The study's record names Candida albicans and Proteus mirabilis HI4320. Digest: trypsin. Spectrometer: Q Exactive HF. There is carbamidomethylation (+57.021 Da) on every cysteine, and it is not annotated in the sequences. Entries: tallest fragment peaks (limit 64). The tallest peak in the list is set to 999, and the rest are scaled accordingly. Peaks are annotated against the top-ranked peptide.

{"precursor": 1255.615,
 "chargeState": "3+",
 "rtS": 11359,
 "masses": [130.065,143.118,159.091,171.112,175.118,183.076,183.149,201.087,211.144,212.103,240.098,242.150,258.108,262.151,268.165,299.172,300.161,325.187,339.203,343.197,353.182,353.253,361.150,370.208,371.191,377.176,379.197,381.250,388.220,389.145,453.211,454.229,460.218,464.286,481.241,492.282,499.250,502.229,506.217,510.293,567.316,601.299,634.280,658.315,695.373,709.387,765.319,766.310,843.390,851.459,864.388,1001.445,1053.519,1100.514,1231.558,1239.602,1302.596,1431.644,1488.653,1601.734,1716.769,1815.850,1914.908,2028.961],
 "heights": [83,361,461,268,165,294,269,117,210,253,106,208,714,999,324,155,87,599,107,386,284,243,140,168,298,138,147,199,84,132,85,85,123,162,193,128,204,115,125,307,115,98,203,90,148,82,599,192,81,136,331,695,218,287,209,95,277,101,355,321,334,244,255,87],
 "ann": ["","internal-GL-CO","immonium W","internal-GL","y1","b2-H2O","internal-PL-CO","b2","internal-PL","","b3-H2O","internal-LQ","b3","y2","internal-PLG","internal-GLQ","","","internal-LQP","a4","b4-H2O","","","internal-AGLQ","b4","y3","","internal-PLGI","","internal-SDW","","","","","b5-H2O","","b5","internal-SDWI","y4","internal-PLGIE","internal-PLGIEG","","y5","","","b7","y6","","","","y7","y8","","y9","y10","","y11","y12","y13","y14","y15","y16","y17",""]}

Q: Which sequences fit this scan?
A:
1. EAGLQPLGIEGQGVSDWIVVDLGEAMVHVMQEDSR 0.99

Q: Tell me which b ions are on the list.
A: b2, b3, b4, b5 and b7.

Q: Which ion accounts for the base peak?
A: The peak at m/z 262.151 comes from y2, that is, the last 2 residues (SR), charge 1+.